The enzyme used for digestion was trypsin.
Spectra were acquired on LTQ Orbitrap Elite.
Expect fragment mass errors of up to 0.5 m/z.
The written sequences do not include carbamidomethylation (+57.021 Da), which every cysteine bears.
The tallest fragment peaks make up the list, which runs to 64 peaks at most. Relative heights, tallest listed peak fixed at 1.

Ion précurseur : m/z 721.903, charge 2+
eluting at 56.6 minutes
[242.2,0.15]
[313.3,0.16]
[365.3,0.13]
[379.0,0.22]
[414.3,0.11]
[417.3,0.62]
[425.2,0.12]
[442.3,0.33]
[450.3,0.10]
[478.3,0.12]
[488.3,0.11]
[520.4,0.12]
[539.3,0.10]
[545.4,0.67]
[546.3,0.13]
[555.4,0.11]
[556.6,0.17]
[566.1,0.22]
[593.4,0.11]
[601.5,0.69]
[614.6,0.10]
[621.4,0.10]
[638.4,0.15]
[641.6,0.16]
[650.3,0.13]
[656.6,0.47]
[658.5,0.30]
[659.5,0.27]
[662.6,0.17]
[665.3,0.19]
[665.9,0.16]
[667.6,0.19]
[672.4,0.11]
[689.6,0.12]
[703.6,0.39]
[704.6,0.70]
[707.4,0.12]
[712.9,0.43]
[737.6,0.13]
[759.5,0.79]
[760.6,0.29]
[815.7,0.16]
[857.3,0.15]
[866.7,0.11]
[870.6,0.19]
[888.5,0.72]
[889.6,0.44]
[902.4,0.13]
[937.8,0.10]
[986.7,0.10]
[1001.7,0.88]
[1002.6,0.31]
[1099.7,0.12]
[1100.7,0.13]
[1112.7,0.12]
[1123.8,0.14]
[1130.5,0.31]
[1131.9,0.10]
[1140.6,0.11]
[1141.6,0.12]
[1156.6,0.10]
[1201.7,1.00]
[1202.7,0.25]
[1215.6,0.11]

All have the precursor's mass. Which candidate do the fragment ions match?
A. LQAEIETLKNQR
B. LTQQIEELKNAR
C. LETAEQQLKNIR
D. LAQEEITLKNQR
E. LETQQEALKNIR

Result: A, LQAEIETLKNQR. b and y ions matched: 16 for A, 6 for B, 4 for C, 11 for D and 2 for E.

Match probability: 0.99
Identified fragments:
242.2  b2
313.3  b3
414.3  a4
417.3  y3
425.2  b4-NH3
442.3  b4
545.4  y4
546.3  y4 iso1
555.4  b5
566.1  y9^2+
601.5  y10^2+
658.5  y5
712.9  p-H2O^2+
759.5  y6
760.6  y6 iso1
870.6  y7-H2O or a8
888.5  y7
889.6  y7 iso1
1001.7  y8
1002.6  y8 iso1
1112.7  y9-H2O or a10
1130.5  y9
1140.6  b10
1201.7  y10
1202.7  y10 iso1